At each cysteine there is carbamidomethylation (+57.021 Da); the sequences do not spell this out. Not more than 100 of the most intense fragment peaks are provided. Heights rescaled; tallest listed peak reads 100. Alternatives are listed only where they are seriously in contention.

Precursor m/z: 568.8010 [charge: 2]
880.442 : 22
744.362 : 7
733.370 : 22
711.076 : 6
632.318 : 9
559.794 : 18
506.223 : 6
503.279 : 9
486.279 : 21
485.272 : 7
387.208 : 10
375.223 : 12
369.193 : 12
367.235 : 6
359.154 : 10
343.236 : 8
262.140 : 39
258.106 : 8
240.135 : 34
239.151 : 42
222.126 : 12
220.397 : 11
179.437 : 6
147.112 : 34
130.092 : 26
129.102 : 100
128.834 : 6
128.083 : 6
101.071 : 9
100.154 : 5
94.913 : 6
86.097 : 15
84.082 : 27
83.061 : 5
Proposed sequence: QKFTEQIDK [0.99]
Theoretical neutral mass: 1135.5873 Da
Precursor mass error: +0.1 ppm
Backbone bonds with an ion: 7 of 8
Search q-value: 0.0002
Species: Streptococcus pneumoniae
Peak assignments: {"y1": 147.112, "y2": 262.140, "y3": 375.223, "y4": 503.279, "y5": 632.318, "y6": 733.370, "y7": 880.442, "y1-H2O": 129.102, "y4-H2O": 485.272, "b2-H2O": 239.151, "b2-NH3": 240.135, "b3-NH3": 387.208, "b6-H2O": 744.362, "a1": 101.071, "parent-H2O++": 559.794, "EQ internal": 258.106, "TEQ internal": 359.154, "FTEQ internal": 506.223, "Imm-K-NH3": 84.082, "Imm-L/I": 86.097}

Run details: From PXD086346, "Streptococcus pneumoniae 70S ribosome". Derived from Streptococcus pneumoniae TIGR4. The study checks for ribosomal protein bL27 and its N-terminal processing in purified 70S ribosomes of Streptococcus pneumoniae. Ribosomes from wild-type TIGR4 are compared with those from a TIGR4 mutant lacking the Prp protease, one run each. The sample: strain: TIGR4; material: purified 70S ribosome; extract: in-gel trypsin digest, three gel slices. Enzymatic digestion was performed using trypsin. The peptides were measured on Q Exactive HF.